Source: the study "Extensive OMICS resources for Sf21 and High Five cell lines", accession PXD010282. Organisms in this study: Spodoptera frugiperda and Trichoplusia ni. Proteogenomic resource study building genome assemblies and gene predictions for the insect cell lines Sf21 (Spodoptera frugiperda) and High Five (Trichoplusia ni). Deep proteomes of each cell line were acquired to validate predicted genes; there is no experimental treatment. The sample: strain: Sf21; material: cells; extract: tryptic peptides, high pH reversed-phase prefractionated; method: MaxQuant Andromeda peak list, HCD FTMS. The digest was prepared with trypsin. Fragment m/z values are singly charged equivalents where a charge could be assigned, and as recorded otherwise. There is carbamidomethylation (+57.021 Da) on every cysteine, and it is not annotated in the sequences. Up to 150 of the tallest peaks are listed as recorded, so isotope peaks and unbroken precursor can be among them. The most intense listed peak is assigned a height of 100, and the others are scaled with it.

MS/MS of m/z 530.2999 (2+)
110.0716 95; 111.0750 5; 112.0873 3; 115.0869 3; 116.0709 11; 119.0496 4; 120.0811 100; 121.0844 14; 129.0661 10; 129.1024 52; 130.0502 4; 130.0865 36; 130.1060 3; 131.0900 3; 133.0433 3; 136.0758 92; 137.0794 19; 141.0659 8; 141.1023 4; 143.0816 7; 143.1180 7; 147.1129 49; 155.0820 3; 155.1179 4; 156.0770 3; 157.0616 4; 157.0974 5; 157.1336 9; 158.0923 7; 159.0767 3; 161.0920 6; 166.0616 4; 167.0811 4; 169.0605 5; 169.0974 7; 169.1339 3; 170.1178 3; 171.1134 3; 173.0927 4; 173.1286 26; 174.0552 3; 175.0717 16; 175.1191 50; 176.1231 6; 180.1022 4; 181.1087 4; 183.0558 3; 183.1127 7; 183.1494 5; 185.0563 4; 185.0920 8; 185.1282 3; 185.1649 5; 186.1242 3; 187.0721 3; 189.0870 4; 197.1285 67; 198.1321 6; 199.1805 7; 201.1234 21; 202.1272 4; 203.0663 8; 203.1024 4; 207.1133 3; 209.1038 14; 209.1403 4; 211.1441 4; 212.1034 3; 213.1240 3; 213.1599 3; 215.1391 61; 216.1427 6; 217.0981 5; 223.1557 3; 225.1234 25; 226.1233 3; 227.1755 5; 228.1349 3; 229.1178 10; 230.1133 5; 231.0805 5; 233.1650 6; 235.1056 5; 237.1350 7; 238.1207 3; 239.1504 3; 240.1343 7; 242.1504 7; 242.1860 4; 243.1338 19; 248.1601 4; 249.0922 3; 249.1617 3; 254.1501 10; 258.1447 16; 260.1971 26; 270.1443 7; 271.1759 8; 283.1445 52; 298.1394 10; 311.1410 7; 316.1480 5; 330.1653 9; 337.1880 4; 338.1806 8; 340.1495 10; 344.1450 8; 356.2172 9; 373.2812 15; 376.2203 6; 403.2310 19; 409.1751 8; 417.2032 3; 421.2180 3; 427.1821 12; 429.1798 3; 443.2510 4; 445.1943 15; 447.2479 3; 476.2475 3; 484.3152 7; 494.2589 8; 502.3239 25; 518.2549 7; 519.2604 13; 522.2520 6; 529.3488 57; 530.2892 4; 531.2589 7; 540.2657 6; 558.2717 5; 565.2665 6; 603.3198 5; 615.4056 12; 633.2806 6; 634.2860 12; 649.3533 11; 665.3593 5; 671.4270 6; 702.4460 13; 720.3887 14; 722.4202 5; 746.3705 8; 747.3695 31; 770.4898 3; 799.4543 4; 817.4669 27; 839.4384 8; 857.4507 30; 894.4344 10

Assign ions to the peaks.
a2 215.1391, y1-H2O 129.1024, y1 147.1129, y1-NH3 130.0865, y7 817.4669, y2 260.1971, y4 502.3239, b2-H2O 225.1234, b2 243.1338, b4 445.1943, y3 373.2812, y6 702.4460, y5 615.4056, b4-H2O 427.1821, internal LDS-H2O 298.1394, b3-H2O 340.1495, internal IEL 356.2172, a3 330.1653, y4-H2O 484.3152, a2 M+1 216.1427, b5-H2O 540.2657, b5 558.2717, internal LDS 316.1480, internal SIEL 443.2510, y2-H2O 242.1860, y7-H2O 799.4543, y1-H2O M+1 130.1060, y1-NH3 M+1 131.0900

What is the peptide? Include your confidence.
{"ELDSIELLK": "near certain"}

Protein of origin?
SFRICE_012293 (SFRICE_012293, A0A2H1W9B9, Spodoptera frugiperda), residues 172 to 180; the same sequence is also encoded elsewhere (other genes: 1).

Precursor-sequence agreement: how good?
Calculated m/z: 530.3002; error: -0.7 ppm.

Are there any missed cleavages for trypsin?
There are none.